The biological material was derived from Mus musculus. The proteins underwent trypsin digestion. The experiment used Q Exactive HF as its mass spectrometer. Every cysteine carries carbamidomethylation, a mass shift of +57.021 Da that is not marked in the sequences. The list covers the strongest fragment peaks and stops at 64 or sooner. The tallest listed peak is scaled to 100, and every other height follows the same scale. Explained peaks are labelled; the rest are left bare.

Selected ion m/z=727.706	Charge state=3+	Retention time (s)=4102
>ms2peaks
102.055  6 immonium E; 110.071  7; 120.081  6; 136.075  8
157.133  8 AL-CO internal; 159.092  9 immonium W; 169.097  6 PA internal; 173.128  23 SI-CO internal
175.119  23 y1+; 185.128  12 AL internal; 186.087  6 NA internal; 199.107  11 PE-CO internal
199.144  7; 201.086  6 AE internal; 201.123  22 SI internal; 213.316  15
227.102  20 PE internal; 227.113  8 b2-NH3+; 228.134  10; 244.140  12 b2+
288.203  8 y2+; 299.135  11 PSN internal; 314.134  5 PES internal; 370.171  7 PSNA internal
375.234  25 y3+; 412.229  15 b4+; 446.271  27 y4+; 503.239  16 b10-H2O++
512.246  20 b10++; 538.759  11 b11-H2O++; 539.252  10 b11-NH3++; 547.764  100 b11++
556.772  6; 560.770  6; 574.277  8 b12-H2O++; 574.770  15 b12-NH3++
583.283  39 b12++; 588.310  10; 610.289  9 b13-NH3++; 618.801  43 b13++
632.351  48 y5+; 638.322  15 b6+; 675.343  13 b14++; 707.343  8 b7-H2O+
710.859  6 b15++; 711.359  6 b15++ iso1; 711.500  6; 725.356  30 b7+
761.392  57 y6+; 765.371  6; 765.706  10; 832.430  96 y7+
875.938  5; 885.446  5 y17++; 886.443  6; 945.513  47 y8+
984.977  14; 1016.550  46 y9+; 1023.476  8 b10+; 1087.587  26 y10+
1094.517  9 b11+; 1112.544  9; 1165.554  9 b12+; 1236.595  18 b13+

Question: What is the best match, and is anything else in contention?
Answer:
1. SRPAPESPSNAAALAEWASIR, probability 99%

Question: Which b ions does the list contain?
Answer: b2, b4, b6, b7, b10, b11, b12, b13, b14 and b15.